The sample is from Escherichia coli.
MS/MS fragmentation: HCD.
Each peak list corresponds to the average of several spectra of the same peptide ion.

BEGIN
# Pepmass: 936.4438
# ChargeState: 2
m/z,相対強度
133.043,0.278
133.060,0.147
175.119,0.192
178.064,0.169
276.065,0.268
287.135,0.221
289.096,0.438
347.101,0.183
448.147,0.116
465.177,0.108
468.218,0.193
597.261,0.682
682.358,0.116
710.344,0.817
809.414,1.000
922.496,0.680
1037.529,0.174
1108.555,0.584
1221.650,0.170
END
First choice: SGVSHELVLN(deam)AIADC(cam)QSA (confidence 99%)
Modified residues: deamidation on N10 and carbamidomethylation on C15
Chemical formula: C77H126N22O30S
Cleavages seen: 9 of 17
From protein: 3-dehydroquinate synthase (aroB, P07639)
Protein's organism: Escherichia coli
Residues the ladder does not order: S1-H5, A13-D14, C15-A18
Fragment annotation: 465.177: y4, 468.218: b5, 597.261: b6, 710.344: b7, 809.414: b8, 922.496: b9, 1037.529: b10, 1108.555: b11, 1221.650: b12, 287.135: y3-H2O, 448.147: y4-NH3, 682.358: a7, 276.065: internal DC(cam), 289.096: internal C(cam)Q, 347.101: internal ADC(cam), 133.043: imm(C(cam))